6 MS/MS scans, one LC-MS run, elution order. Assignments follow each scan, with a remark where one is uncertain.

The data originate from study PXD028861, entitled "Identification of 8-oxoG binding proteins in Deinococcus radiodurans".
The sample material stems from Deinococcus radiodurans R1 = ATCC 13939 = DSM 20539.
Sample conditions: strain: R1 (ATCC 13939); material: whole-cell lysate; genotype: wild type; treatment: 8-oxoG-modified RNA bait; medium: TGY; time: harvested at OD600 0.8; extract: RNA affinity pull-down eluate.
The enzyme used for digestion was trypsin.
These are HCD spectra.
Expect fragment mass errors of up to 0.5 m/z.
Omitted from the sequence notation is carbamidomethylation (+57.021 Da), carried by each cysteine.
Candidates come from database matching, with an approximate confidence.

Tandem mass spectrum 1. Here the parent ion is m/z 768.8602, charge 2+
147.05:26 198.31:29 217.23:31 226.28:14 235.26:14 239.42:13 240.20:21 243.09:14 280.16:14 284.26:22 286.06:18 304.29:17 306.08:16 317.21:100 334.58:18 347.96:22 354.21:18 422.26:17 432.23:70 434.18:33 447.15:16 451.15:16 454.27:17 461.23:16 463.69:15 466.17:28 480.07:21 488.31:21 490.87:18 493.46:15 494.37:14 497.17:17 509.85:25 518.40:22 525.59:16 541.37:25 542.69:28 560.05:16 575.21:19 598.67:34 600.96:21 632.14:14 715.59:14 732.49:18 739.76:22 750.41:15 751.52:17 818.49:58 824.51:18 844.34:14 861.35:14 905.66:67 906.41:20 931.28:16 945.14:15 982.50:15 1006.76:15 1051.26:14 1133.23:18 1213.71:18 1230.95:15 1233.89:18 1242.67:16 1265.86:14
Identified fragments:
| m/z | ion |
|---|---|
| 317.21 | y3 |
| 432.23 | y4 |
| 905.66 | y9 |
| 818.49 | y8 |
| 217.23 | b2 |
| 509.85 | y10 2+ |
| 286.06 | b3-H2O |
| 1233.89 | y12 |
| 304.29 | b3 |
| 632.14 | b6 |
Suggested sequence: TDSTNLSSEAVN(+0.98)AAR (confident, 98%)
Calculated monoisotopic mass: 1535.7063 Da
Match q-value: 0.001
Residues the ladder does not order: T1-D2, T4-N5, S8-V11, A13-R15

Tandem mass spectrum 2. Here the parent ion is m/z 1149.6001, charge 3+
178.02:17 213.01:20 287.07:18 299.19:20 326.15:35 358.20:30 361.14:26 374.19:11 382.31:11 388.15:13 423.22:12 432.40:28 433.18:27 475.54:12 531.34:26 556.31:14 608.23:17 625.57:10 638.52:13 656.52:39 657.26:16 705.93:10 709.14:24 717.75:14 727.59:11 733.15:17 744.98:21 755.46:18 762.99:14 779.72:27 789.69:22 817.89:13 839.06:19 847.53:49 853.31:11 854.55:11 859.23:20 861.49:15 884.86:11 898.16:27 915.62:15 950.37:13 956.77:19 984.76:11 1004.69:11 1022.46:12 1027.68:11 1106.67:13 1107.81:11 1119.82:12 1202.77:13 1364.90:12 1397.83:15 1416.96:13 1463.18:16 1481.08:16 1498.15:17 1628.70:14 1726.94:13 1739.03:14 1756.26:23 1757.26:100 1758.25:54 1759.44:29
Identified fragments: none made
Suggested sequence: unassigned

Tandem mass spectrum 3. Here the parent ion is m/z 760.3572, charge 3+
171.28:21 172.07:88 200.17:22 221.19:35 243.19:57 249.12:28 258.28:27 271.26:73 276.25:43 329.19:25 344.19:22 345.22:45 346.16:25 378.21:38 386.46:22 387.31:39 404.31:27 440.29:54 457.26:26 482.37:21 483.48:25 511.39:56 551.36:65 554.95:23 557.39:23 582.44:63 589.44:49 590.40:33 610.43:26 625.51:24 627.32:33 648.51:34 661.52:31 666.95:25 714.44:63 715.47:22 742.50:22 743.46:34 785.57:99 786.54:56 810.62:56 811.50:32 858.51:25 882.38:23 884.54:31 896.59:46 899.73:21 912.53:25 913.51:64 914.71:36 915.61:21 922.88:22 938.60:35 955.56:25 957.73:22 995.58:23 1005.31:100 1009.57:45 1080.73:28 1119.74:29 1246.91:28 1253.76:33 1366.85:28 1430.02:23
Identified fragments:
| m/z | ion |
|---|---|
| 1005.31 | y17 2+ |
| 785.57 | y6 |
| 172.07 | b2 |
| 271.26 | b3 |
| 551.36 | y4 |
| 913.51 | y7 |
| 714.44 | y5 or b7 |
| 243.19 | a3 |
| 786.54 | y6 iso1 |
| 276.25 | y2 |
| 938.60 | b17 2+ |
| 627.32 | b12 2+ |
| 1253.76 | b12 |
| 1366.85 | b13 |
| 404.31 | y3 |
| 258.28 | y2-H2O |
| 457.26 | y7 2+ or a5 |
| 955.56 | y16 2+ |
Suggested sequence: GNVVDTQHDTDALQAYFQEK (confident, 99%)
Calculated monoisotopic mass: 2278.0502 Da
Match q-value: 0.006
Cleavage: one end was not made by the enzyme
Residues the ladder does not order: G1-N2, D5-A12, A15-Y16, E19-K20

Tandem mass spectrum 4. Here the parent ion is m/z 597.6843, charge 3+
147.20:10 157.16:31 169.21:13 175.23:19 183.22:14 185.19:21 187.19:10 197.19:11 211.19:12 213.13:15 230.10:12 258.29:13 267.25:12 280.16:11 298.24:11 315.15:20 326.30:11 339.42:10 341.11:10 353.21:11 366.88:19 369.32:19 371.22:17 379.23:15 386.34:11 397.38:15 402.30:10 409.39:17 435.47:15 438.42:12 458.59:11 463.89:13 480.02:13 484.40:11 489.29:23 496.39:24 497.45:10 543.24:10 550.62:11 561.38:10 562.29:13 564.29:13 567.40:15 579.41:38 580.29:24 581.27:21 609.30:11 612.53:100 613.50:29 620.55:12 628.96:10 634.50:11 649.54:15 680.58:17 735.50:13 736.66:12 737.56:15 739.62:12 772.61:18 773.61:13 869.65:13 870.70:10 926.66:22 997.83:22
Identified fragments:
| m/z | ion |
|---|---|
| 612.53 | y5 |
| 157.16 | a2 or y1-H2O |
| 613.50 | y5 iso1 |
| 926.66 | y8 |
| 997.83 | y9 |
| 185.19 | b2 |
| 175.23 | y1 |
| 772.61 | y6 |
| 680.58 | b7 |
| 397.38 | b8 2+ |
| 463.89 | y8 2+ |
| 869.65 | y7 |
| 402.30 | y3 |
Suggested sequence: AIPVTVVLAGPCPIVQR with an M+1 precursor (confident, 99%)
Calculated monoisotopic mass: 1789.0284 Da
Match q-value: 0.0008
Residues the ladder does not order: A1-I2, P3-V7, P13-I14, V15-Q16

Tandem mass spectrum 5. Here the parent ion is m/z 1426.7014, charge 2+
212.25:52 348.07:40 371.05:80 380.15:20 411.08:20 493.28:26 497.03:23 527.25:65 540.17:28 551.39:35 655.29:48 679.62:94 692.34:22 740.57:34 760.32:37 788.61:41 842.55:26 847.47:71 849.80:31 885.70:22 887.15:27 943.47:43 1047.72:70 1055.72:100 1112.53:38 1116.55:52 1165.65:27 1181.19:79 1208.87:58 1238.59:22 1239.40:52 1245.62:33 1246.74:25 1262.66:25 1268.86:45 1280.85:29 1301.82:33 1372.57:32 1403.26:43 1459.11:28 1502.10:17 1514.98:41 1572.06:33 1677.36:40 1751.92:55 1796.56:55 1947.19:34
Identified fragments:
| m/z | ion |
|---|---|
| 1055.72 | y11 |
| 527.25 | b5 |
| 788.61 | y8 |
| 1572.06 | y17 |
| 1280.85 | b12 |
| 1262.66 | b12-H2O |
| 885.70 | y9 |
| 411.08 | b4-NH3 |
Suggested sequence: SQPDVYESSSSLVTAGTSGIPGAGESLVR with an M+1 precursor (tentative, 60%)

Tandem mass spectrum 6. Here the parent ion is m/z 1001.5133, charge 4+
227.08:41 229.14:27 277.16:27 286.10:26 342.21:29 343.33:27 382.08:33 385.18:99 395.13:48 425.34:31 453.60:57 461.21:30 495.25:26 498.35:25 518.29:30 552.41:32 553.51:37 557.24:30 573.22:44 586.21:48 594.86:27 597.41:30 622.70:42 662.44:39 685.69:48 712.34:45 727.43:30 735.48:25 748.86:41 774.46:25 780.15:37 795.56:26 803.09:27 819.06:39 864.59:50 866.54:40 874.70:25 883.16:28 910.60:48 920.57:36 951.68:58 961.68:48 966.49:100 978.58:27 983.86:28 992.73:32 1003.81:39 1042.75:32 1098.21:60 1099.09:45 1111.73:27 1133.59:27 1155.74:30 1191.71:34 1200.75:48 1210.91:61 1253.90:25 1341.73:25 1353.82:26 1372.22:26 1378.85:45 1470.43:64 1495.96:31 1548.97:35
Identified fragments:
| m/z | ion |
|---|---|
| 385.18 | b4 |
| 1378.85 | b13 |
| 920.57 | y8 |
| 1042.75 | y18 2+ |
| 425.34 | y7 2+ |
| 518.29 | y4-H2O or y9 2+ |
| 229.14 | b2 |
| 978.58 | y17 2+ |
| 286.10 | b3 |
| 498.35 | b5 |
Suggested sequence: VEGVIPLNQLGEEPVTLEQAQEM(+15.99)YKPGDAIEAYVVR with an M+2 precursor (leaning, 80%); or VEGVIPLNQLGEEPVTLEQAQEMYKP(+15.99)GDAIEAYVVR with an M+2 precursor (doubtful, 5%)
These differ only in where the modification sits.